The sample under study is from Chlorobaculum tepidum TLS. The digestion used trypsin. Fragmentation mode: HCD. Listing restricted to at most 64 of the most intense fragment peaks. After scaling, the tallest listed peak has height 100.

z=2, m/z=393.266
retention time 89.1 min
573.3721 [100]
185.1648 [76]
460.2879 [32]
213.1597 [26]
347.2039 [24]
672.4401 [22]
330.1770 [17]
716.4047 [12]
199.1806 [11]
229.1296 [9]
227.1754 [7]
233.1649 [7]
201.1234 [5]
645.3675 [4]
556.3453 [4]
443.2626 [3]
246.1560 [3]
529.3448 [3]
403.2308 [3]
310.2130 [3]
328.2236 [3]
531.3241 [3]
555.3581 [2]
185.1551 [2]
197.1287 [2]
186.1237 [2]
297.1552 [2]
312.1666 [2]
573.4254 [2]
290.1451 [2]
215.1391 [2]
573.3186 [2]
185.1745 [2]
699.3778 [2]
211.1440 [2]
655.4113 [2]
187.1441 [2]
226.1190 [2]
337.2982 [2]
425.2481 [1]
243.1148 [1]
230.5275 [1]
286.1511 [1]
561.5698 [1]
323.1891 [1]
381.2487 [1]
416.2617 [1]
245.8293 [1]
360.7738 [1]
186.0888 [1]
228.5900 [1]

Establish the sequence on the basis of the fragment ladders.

With m/z 393.266 and charge 2+, the precursor has a neutral mass of 784.517 Da.

The y ladder begins at 19.018 (water plus a proton) and is read from the C-terminus:
y2 246.1560: +227.1382 = a mass that would fit A + R, or L/I + N, or Q + V
y3 347.2039: +101.0479 = T
y4 460.2879: +113.0840 = L/I
y5 573.3721: +113.0842 = L/I
y6 672.4401: +99.0680 = V
Between the last y ion and the whole peptide (MH+): 113.08 = L/I

From these steps alone: LVLLT<227.1382>. L stands for leucine or isoleucine, which have the same mass.

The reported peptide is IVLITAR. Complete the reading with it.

The gap of 227.1382 is AR, calculated 227.138.
The peptide's calculated mass is 784.517 Da.

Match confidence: 99%
Ions assigned: [(573.3721, "y5"), (185.1648, "a2"), (460.2879, "y4"), (213.1597, "b2"), (347.2039, "y3"), (672.4401, "y6"), (330.1770, "y3-NH3"), (199.1806, "int LI-CO"), (229.1296, "y2-NH3"), (227.1754, "int LI"), (556.3453, "y5-NH3"), (443.2626, "y4-NH3"), (246.1560, "y2"), (310.2130, "int LIT-H2O"), (328.2236, "int LIT"), (555.3581, "y5-H2O"), (197.1287, "int IT-H2O"), (215.1391, "int IT"), (655.4113, "y6-NH3"), (187.1441, "int IT-CO")]
Probable second peptide in the scan: FLTVANKLDR/3 at m/z 392.90, with y2 290.1451, y3 403.2308, y4 531.3241, y5 645.3675, y6 716.4047